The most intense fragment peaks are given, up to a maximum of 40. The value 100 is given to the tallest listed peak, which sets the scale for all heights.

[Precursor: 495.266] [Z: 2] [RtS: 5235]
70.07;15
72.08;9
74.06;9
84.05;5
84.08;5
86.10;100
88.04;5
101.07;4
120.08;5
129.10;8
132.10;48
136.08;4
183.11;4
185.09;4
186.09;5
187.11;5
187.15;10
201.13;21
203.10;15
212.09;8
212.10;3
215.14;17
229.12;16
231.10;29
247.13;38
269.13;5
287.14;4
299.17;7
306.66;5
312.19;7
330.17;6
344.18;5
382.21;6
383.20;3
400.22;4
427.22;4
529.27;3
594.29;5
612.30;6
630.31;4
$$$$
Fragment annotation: 132.10 -> y1 +L; 247.13 -> y2 +D; 231.10 -> b2 +TE; 344.18 -> b3 +I; 529.27 -> b5 +GQ; 630.31 -> b6 +T; 229.12 -> y2-H2O; 383.20 -> b4-H2O; 612.30 -> b6-H2O; 74.06 -> a1; 203.10 -> a2; 186.09 -> int. GQ; 187.15 -> int. TL-CO; 215.14 -> int. TL; 269.13 -> int. GQT-H2O; 287.14 -> int. GQT; 299.17 -> int. IGQ; 330.17 -> int. TLD; 400.22 -> int. IGQT; 84.05 -> immonium E-H2O; 86.10 -> immonium L/I; 88.04 -> immonium D; 101.07 -> immonium Q
Proposed peptides:
1. TEIGQTLDL (99%)
Explained intensity: 75%
Bonds covered: 6 of 8
Precursor neutral mass: 988.517 Da
Order taken from the database: T1-E2, G4-Q5

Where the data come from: Organism: Homo sapiens. Experimental condition: strain: HAP1; material: cultured cells; extract: HLA class I immunopeptides (W6/32 immunoprecipitation). Was there a digestion step? No, the peptides were measured without protease treatment. Mass spectrometer: Q Exactive HF. Fragmentation method: HCD.